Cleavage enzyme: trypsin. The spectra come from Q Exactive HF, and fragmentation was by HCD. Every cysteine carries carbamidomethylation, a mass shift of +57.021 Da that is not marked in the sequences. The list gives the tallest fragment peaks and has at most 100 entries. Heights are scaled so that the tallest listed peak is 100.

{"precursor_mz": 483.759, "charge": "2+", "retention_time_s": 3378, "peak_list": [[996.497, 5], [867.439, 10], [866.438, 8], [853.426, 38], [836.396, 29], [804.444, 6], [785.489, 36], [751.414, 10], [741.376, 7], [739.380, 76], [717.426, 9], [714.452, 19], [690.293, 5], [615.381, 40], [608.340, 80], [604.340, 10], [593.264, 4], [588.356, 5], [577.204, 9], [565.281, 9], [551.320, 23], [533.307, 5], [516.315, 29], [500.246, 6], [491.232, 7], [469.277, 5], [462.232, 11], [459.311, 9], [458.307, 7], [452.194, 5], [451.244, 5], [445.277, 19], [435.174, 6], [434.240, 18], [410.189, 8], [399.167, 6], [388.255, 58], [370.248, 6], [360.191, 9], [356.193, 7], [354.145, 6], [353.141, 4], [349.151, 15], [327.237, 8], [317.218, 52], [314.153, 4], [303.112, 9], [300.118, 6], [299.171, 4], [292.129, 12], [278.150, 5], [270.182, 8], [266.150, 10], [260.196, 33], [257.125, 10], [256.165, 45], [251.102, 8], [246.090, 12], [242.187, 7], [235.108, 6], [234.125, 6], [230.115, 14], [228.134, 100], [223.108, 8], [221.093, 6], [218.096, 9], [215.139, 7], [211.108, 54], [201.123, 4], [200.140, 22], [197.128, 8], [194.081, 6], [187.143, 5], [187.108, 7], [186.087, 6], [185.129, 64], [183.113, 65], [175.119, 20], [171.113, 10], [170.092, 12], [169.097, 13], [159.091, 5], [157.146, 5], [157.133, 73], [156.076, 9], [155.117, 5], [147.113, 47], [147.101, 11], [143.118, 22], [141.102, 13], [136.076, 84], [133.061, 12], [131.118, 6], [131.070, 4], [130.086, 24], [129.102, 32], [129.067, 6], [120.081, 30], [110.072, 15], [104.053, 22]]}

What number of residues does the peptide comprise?
It has 9 residues.

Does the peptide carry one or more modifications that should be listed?
No, nothing to report.

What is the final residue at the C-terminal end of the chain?
It is lysine (K).

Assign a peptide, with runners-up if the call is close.
1. LNMGYAGLK (prob. 0.99)

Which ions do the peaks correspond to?
104.053 is imm. M, 129.067 is internal AG, 129.102 is y1-H2O, 130.086 is y1-NH3, 136.076 is imm. Y, 143.118 is internal GL-CO, 147.113 is y1, 171.113 is internal GL, 200.140 is a2, 211.108 is b2-NH3, 218.096 is internal NM-CO, 221.093 is internal GY, 228.134 is b2, 235.108 is internal YA, 242.187 is y2-H2O, 246.090 is internal NM, 260.196 is y2, 292.129 is internal GYA, 303.112 is internal NMG, 317.218 is y3, 349.151 is internal GYAG, 388.255 is y4, 399.167 is b4-NH3, 551.320 is y5, 608.340 is y6, 690.293 is b7-NH3, 739.380 is y7, 836.396 is y8-NH3, 853.426 is y8

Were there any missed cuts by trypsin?
Missed cleavages: none.